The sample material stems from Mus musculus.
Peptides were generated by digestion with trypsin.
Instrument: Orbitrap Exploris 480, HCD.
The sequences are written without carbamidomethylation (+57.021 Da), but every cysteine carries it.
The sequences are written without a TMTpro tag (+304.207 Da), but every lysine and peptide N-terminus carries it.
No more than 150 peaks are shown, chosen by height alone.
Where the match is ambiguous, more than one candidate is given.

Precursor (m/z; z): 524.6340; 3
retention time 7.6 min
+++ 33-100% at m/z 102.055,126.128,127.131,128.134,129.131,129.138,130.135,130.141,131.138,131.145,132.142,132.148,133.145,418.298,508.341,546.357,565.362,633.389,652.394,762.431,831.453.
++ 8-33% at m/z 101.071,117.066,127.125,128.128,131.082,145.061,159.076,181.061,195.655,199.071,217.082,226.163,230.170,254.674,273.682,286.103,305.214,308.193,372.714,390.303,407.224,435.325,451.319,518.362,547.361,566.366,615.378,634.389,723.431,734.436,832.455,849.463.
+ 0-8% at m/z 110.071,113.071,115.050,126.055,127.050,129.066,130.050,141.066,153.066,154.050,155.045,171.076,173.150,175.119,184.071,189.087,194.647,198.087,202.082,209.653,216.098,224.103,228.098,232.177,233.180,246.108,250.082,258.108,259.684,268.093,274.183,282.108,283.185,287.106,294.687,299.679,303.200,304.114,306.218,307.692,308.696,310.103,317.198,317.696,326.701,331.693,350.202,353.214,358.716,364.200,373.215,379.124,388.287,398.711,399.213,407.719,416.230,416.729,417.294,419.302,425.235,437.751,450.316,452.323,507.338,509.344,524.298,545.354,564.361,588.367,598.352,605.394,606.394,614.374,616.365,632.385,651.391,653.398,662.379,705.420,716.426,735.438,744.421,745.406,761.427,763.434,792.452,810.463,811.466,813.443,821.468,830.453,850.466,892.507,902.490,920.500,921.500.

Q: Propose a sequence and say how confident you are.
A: LQSESASGGK (99%)

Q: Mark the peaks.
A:
101.071	immonium Q
102.055	immonium E
115.050	internal GG
117.066	internal SG-CO
126.128	tag reporter
127.050	internal SG-H2O
127.125	tag reporter
127.131	tag reporter
128.128	tag reporter
128.134	tag reporter
129.131	tag reporter
129.138	tag reporter
130.135	tag reporter
130.141	tag reporter
131.082	internal SA-CO
131.138	tag reporter
131.145	tag reporter
132.142	tag reporter
132.148	tag reporter
133.145	tag reporter
141.066	internal SA-H2O
145.061	internal SG
159.076	internal SA
184.071	internal SGG-H2O
189.087	internal SE-CO
198.087	internal QS-H2O
199.071	internal SE-H2O
202.082	internal SGG
216.098	internal QS
217.082	internal SE
226.163	y1^2
228.098	internal SAS-H2O
246.108	internal SAS
254.674	y2^2
283.185	y3^2
286.103	internal SES-H2O
287.106	internal SES-H2O M+1
304.114	internal SES
305.214	tag ion
306.218	tag ion M+1
326.701	y4^2
353.214	y5-H2O^2
390.303	a1
418.298	b1
419.302	b1 M+1
451.319	y1
452.323	y1 M+1
508.341	y2
509.344	y2 M+1
518.362	a2
546.357	b2
547.361	b2 M+1
565.362	y3
566.366	y3 M+1
605.394	a3
606.394	a3 M+1
615.378	b3-H2O
616.365	b3-NH3
633.389	b3
634.389	b3 M+1
652.394	y4
653.398	y4 M+1
705.420	y5-H2O
723.431	y5
734.436	a4
735.438	a4 M+1
744.421	b4-H2O
745.406	b4-NH3
762.431	b4
763.434	b4 M+1
792.452	y6-H2O
810.463	y6
811.466	y6 M+1
821.468	a5
831.453	b5-H2O
832.455	b5-H2O M+1
849.463	b5
850.466	b5 M+1
892.507	a6
902.490	b6-H2O
920.500	b6
921.500	b6 M+1

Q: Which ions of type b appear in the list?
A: b1, b2, b3, b4, b5 and b6.

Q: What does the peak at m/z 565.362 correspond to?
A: The ion at m/z 565.362 is y3, corresponding to the last 3 residues (GGK), charge 1+.

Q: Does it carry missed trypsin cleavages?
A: None present.

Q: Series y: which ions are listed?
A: y1, y2, y3, y4, y5 and y6.